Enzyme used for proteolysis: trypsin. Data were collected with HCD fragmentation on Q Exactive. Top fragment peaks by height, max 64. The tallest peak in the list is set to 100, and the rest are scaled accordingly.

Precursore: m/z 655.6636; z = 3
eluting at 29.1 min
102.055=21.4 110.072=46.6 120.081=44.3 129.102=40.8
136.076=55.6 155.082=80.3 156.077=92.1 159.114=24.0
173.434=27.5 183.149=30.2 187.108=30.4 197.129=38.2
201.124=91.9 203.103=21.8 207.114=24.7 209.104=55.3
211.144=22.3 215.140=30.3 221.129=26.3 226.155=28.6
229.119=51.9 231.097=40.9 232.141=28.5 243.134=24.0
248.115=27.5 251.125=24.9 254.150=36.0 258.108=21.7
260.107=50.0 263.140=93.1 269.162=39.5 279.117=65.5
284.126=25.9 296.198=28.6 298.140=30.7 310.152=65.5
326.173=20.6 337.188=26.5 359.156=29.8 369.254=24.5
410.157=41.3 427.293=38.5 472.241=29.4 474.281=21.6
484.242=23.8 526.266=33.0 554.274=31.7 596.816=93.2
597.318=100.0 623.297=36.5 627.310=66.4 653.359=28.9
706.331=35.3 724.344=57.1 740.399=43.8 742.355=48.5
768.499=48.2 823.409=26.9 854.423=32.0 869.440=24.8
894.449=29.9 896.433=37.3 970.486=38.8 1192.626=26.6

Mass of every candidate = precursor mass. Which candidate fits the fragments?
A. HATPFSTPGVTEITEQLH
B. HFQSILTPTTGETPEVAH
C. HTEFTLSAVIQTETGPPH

HATPFSTPGVTEITEQLH, option A.

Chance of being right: 99%
Annotated peaks:
* 156.077 = y1
* 269.162 = y2
* 526.266 = y4
* 627.310 = y5
* 740.399 = y6
* 869.440 = y7
* 970.486 = y8
* 209.104 = b2
* 310.152 = b3
* 554.274 = b5
* 742.355 = b7
* 896.433 = b9
* 623.297 = b6-H2O
* 724.344 = b7-H2O
* 254.150 = internal PGV
* 359.156 = internal TEQ
* 472.241 = internal ITEQ
* 484.242 = internal PGVTE
* 102.055 = imm. E
* 110.072 = imm. H
* 120.081 = imm. F